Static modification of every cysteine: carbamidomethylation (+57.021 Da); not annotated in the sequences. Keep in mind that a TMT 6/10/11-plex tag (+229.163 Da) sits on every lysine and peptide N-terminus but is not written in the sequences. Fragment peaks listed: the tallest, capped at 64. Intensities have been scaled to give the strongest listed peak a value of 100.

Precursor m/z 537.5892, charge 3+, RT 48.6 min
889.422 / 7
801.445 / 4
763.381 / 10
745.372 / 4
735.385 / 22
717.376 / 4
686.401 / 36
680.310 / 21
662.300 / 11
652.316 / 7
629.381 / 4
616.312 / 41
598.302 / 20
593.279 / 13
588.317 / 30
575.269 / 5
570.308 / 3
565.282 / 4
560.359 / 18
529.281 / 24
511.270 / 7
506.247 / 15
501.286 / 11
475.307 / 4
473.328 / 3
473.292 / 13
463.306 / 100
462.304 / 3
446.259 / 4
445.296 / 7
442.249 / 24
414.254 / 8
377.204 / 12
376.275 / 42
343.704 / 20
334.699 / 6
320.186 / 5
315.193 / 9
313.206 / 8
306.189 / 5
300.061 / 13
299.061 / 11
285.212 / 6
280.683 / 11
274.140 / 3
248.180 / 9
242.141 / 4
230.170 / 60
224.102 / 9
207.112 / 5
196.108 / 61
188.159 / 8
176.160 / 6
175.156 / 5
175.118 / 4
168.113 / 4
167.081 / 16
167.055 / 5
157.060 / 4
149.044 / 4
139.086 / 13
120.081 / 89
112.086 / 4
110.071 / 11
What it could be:
* M(+15.99)ESSFGS(+79.97)PSK: 99%
Mods: oxidation on M1 and phosphorylation on S7
Chemical formula: C60[13C]8H110N13[15N]2O25PS
Precursor error: -0.4 ppm
Bond coverage: 7 of 9
From protein: Activating transcription factor 7-interacting protein 1 (ATF7IP, Q6VMQ6)
Location: 471-480
Protein's organism: Homo sapiens
Observed mass: 1609.746 Da
Fragment assignments: 120.081 imm F | 230.170 whole tag | 280.683 y3^2+ | 315.193 y4-H3PO4^2+ | 343.704 y5-H3PO4^2+ | 376.275 y1 | 377.204 b1 | 442.249 b2-CH4SO | 445.296 y2-H2O | 463.306 y2 | 506.247 b2 | 529.281 b3-CH4SO | 560.359 y3 | 565.282 a3 | 575.269 b3-H2O | 593.279 b3 | 616.312 b4-CH4SO | 629.381 y4-H3PO4 | 652.316 a4 | 662.300 b4-H2O | 680.310 b4 | 686.401 y5-H3PO4 | 763.381 b5-CH4SO

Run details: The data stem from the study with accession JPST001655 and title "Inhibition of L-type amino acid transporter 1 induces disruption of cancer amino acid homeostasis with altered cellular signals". The sample derives from Homo sapiens. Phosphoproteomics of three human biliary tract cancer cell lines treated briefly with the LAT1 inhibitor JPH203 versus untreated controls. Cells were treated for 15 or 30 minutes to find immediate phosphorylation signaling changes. Experimental condition: material: biliary tract cancer cells; strain: KKU-100; time: 30 min; extract: Fe(III)-IMAC phosphopeptide enrichment. The sample was digested using trypsin. Which instrument? Q Exactive.